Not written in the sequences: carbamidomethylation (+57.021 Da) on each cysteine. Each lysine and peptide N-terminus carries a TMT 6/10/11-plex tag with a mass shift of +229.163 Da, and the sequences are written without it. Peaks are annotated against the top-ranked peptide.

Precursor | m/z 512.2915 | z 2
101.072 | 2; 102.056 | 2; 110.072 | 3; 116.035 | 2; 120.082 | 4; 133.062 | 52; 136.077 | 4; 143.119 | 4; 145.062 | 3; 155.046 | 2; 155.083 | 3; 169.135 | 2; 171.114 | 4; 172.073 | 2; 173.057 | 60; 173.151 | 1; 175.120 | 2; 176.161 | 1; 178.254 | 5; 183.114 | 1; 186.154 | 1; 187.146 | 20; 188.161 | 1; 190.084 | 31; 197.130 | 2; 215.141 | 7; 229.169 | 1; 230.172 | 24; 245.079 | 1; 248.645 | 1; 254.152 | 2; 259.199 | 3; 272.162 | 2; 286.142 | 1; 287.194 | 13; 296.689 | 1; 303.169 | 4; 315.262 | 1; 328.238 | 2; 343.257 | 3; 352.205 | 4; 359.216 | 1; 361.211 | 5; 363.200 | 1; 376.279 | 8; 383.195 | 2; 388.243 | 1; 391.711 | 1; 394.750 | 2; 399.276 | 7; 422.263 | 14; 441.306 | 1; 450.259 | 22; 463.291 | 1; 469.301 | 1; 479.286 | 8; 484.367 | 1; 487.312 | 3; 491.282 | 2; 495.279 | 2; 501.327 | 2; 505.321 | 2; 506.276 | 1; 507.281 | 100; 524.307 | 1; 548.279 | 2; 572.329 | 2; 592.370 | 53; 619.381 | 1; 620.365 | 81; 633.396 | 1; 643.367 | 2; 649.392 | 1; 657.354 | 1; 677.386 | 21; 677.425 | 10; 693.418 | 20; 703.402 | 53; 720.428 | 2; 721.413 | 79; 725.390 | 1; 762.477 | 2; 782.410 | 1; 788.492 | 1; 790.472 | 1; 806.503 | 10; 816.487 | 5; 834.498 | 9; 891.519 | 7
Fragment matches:
116.035  y1-NH3
133.062  y1
136.077  Y immonium
143.119  GI-CO internal
171.114  GI internal
172.073  y2-H2O
173.057  y2-NH3
187.146  IT-CO internal
190.084  y2
197.130  IT-H2O internal
215.141  IT internal
230.172  whole tag
254.152  GIT-H2O internal
259.199  a1
272.162  GIT internal
286.142  y3-NH3
287.194  b1
303.169  y3
422.263  a2
450.259  b2
479.286  a3
507.281  b3
592.370  a4
620.365  b4
693.418  a5
703.402  b5-H2O
721.413  b5
806.503  a6
816.487  b6-H2O
834.498  b6
891.519  b7
Suggested sequence: GYGITLGN
Confidence: secure, 99%
Molecular formula: C43[13C]4H75N10[15N]O14; Error: +8.3 ppm; Matched intensity: 83%; From protein: DNA-directed RNA polymerase subunit alpha (rpoA, B8G1Z4); Location: 31-38; Organism: Desulfitobacterium hafniense; Cleavage: one end was not made by the enzyme

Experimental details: Organism: Desulfitobacterium hafniense DCB-2. Conditions of this sample: strain: DCB-2; material: cells; extract: OFF-Gel peptide fraction; fraction: 02. Proteins were digested with trypsin. Fragmentation by HCD; spectra measured on Orbitrap Fusion Lumos.